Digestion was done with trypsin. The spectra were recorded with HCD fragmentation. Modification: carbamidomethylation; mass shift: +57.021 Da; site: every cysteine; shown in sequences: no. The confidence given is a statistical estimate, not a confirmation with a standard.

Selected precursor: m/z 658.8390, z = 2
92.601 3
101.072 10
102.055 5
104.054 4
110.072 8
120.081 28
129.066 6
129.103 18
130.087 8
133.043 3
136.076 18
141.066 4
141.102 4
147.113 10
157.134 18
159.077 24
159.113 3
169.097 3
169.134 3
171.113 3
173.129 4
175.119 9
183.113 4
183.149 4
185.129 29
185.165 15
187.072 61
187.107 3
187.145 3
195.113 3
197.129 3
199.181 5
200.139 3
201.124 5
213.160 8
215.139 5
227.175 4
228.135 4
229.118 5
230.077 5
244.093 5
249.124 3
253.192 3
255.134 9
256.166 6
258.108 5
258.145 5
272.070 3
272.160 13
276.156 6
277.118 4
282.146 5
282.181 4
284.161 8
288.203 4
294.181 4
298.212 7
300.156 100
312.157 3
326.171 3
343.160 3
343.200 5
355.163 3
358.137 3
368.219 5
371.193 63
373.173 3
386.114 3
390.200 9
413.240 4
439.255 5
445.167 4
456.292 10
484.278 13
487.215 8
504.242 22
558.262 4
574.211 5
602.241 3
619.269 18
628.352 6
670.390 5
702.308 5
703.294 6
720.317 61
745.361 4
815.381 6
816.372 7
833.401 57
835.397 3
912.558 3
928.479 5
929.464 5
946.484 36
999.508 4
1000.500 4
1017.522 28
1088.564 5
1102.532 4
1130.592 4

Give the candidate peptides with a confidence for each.
DALALLTDNNEK (very strong)

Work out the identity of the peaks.
imm E at 102.055, y1-H2O at 129.103, y1-NH3 at 130.087, y1 at 147.113, int. AL-CO at 157.134, a2 at 159.077, int. AL at 185.129, b2 at 187.072, int. LT-CO at 187.145, int. LT-H2O at 197.129, int. LL-CO at 199.181, int. LT at 215.139, int. LL at 227.175, int. DN at 230.077, int. NE at 244.093, int. ALA at 256.166, y2-H2O at 258.145, a3 at 272.160, y2 at 276.156, b3-H2O at 282.146, int. LAL at 298.212, b3 at 300.156, a4 at 343.200, int. NNE at 358.137, b4 at 371.193, y3-NH3 at 373.173, y3 at 390.200, int. TDNN at 445.167, b5 at 484.278, y4-NH3 at 487.215, y4 at 504.242, y5-NH3 at 602.241, y5 at 619.269, y6-H2O at 702.308, y6-NH3 at 703.294, y6 at 720.317, y7-NH3 at 816.372, y7 at 833.401, y8-H2O at 928.479, y8-NH3 at 929.464, y8 at 946.484, y9-H2O at 999.508, y9-NH3 at 1000.500, y9 at 1017.522

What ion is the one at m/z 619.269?
The ion y5 gives the peak at m/z 619.269; it corresponds to the last 5 residues (DNNEK), charge 1+.

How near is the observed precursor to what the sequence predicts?
theoretical_mz=658.8383; error=+1.1 ppm.